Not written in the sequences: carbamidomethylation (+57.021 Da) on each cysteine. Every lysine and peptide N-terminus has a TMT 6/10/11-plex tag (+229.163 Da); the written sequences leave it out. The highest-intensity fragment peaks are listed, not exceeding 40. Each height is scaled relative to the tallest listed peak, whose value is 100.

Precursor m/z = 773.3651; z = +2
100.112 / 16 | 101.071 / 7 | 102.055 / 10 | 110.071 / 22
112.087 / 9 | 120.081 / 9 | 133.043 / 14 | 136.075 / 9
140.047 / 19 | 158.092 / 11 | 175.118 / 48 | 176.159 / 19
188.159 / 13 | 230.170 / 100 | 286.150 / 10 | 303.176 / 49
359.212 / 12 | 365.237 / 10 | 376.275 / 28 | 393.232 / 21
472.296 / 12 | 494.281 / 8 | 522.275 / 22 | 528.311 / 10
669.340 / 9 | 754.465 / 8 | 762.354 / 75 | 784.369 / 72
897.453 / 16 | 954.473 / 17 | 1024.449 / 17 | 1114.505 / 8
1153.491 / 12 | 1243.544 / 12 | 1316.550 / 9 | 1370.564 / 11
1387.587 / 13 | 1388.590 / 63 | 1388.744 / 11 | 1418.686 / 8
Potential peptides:
  YEFDLGCEQR	99%
Mods: only the fixed ones | Formula: C64[13C]4H101N16[15N]O22S | Precursor mass error: +1.6 ppm | Species: Nematostella vectensis | Neutral mass: 1544.716 Da | Order not shown by the fragments: none
Peaks accounted for: Imm-Q = 101.071, Imm-E = 102.055, Imm-R-NH3 = 112.087, Imm-F = 120.081, Imm-C(cam) = 133.043, Imm-Y = 136.075, y(1)-NH3 = 158.092, y(1) = 175.118, whole tag = 230.170, y(2)-NH3 = 286.150, y(2) = 303.176, a(1) = 365.237, b(1) = 393.232, a(2) = 494.281, b(2) = 522.275, b(3) = 669.340, y(6) = 762.354, b(4) = 784.369, b(5) = 897.453, b(6) = 954.473, y(8) = 1024.449, b(7) = 1114.505, y(9) = 1153.491, b(8) = 1243.544

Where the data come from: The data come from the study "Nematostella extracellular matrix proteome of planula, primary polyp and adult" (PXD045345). This sample is of Nematostella vectensis origin. Recorded for this sample: material: decellularized mesoglea (extracellular matrix). The peptides result from digestion with trypsin. Instrument of acquisition: Q Exactive.